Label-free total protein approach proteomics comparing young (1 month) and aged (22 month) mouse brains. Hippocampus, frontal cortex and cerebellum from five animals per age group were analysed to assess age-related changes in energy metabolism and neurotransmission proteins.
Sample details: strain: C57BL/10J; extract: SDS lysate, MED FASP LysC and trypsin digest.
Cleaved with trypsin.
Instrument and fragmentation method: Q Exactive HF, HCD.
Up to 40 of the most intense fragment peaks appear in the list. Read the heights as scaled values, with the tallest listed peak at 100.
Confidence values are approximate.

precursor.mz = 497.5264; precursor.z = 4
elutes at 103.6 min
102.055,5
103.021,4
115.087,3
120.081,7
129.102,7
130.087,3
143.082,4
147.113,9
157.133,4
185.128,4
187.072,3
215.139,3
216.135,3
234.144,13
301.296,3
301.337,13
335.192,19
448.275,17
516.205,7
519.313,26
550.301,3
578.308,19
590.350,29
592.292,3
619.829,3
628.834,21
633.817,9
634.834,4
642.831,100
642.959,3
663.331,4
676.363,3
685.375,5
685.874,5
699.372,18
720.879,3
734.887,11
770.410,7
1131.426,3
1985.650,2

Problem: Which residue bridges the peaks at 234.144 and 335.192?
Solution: It works out to 101.048, which fits threonine (T) (residue mass 101.048).

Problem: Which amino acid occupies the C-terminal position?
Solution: Lysine (K).

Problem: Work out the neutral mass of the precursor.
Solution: 1986.076 Da; that is (m/z − 1.00728) times 4.

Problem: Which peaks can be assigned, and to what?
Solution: 102.06 -> a_1+; 115.09 -> internal-AA-CO; 129.10 -> y_1-H2O+; 130.09 -> y_1-NH3+; 143.08 -> internal-AA; 147.11 -> y_1+; 157.13 -> internal-IA-CO; 185.13 -> internal-IA; 187.07 -> internal-GE; 215.14 -> internal-LT; 216.14 -> y_2-H2O+; 234.14 -> y_2+; 335.19 -> y_3+; 448.28 -> y_4+; 516.21 -> b_4+; 519.31 -> y_5+; 578.31 -> b_10++; 590.35 -> y_6+; 642.83 -> b_11++; 699.37 -> b_12++; 734.89 -> b_13++; 770.41 -> b_14++

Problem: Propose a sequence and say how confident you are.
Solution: ERDDILRSLGEIAALTSK
ID confidence: secure, 99%

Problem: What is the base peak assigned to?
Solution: You are looking at b_11++ at m/z 642.831, which corresponds to the first 11 residues (ERDDILRSLGE), charge 2+.

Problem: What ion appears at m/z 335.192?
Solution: The signal at m/z 335.192 is annotated y_3+: the last 3 residues (TSK), charge 1+.

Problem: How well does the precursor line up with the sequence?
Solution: The calculated m/z comes out at 497.5259, for an error of +1.0 ppm.